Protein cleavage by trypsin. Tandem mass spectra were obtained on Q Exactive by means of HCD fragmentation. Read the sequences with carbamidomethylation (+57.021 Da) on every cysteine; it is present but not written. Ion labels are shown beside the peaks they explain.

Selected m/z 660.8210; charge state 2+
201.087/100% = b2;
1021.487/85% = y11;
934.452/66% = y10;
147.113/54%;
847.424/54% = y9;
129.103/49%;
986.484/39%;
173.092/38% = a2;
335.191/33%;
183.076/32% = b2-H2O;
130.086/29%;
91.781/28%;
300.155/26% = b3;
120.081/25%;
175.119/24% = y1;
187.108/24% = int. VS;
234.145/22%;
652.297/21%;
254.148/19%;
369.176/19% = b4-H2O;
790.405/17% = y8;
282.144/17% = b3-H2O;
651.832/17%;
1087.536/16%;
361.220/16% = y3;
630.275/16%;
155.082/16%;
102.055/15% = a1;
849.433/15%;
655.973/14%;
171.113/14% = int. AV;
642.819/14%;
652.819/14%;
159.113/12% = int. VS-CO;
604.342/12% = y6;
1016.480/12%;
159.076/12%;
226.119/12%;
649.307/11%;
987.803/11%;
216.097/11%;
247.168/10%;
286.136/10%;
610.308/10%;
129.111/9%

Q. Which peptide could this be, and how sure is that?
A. {"EAVSSGEGGSVSVR": "99%"}

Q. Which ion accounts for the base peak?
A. The peak at m/z 201.087 belongs to b2, i.e. the first 2 residues (EA), charge 1+.

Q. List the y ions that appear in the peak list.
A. y1, y3, y6, y8, y9, y10 and y11.